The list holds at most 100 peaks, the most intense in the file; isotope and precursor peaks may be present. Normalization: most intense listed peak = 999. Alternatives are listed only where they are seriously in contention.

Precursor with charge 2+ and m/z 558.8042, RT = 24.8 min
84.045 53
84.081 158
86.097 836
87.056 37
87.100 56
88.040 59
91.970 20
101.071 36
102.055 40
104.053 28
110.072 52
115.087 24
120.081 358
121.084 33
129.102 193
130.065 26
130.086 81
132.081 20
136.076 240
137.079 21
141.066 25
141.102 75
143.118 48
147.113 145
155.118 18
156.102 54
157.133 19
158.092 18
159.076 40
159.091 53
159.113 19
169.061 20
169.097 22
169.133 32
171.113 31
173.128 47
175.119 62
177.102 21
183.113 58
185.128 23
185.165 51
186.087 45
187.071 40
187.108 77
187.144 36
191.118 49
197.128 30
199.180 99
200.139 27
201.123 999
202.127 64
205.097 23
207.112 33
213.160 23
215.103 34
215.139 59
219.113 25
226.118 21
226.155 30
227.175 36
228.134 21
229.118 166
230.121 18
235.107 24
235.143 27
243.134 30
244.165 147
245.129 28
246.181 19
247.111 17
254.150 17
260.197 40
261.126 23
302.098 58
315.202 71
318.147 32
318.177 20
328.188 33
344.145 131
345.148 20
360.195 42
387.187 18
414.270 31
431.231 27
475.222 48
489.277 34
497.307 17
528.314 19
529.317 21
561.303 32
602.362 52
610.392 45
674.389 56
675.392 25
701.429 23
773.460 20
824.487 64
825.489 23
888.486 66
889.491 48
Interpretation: DIDVIM[+15.9949]VAPK
Confidence: 99%
Mass error: +3.8 ppm
Matched intensity: 63%
Bonds covered: 8 of 9
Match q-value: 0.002
Order taken from the database: D1-I2
Peak assignments: 84.081 Imm-K-NH3, 86.097 Imm-L/I, 87.100 Imm-L/I isotope, 88.040 a1, 104.053 Imm-M, 129.102 y1-H2O, 130.086 y1-NH3, 141.102 int. AP-CO, 143.118 int. VA-CO, 147.113 y1, 169.097 int. AP, 171.113 int. VA, 185.165 int. VI-CO, 187.108 int. DV-CO, 201.123 a2, 202.127 a2 isotope, 213.160 int. VI, 215.103 int. DV, 226.155 y2-H2O, 229.118 b2, 230.121 b2 isotope, 244.165 y2, 247.111 int. M[+15.9949]V, 261.126 int. IM[+15.9949], 315.202 y3, 318.147 int. M[+15.9949]VA, 328.188 int. IDV, 344.145 b3, 345.148 b3 isotope, 360.195 int. VIM[+15.9949], 414.270 y4, 431.231 int. IM[+15.9949]VA, 475.222 int. DVIM[+15.9949], 497.307 y5-CH4SO, 561.303 y5, 610.392 y6-CH4SO, 674.389 y6, 675.392 y6 isotope, 773.460 y7, 824.487 y8-CH4SO, 825.489 y8-CH4SO isotope, 888.486 y8, 889.491 y8 isotope

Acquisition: Digest: trypsin. Fragmentation by HCD; spectra measured on Q Exactive.